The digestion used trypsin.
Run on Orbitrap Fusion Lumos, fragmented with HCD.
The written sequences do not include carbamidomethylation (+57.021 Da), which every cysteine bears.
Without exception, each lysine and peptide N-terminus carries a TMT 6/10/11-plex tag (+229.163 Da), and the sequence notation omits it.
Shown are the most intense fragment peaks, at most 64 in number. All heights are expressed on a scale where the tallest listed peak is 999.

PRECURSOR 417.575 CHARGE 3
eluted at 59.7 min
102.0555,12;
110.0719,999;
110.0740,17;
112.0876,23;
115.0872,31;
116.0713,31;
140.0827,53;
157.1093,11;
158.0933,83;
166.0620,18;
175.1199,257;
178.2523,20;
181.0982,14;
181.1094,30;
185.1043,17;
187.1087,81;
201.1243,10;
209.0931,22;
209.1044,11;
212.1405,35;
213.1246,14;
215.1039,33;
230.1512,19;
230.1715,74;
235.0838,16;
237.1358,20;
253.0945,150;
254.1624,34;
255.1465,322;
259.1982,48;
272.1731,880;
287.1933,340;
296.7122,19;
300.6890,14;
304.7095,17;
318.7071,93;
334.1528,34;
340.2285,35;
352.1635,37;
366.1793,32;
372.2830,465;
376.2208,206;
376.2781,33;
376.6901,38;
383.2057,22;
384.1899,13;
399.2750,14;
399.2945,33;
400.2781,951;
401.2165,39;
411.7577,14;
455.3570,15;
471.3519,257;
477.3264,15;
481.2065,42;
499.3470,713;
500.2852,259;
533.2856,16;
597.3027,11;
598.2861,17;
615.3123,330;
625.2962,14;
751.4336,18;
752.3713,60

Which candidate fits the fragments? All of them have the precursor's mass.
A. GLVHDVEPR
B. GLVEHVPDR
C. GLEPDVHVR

Final answer: A, GLVHDVEPR. The b and y ions that match come to 13 for A, 6 for B and 3 for C.

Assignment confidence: 0.99
Annotation: y1 +R (175.12) | y2 +P (272.17) | y3 +E (401.22) | y4 +V (500.29) | y5 +D (615.31) | y6 +H (752.37) | y6(2+) (376.69) | b1 +G (287.19) | b2 +L (400.28) | b3 +V (499.35) | b4(2+) +H (318.71) | b5 +D (751.43) | b5(2+) (376.22) | y1-18 (157.11) | y1-17 (158.09) | y2-18 (254.16) | y2-17 (255.15) | y3-18 (383.21) | y3-17 (384.19) | y5-18 (597.30) | y5-17 (598.29) | a1 (259.20) | a2 (372.28) | a3 (471.35) | internal DV-28 (187.11) | internal DV (215.10) | internal VH (237.14) | internal HD (253.09) | internal VHD (352.16) | internal HDVE (481.21) | imm E (102.06) | imm H (110.07) | imm R-17 (112.09) | cleaved tag (230.17)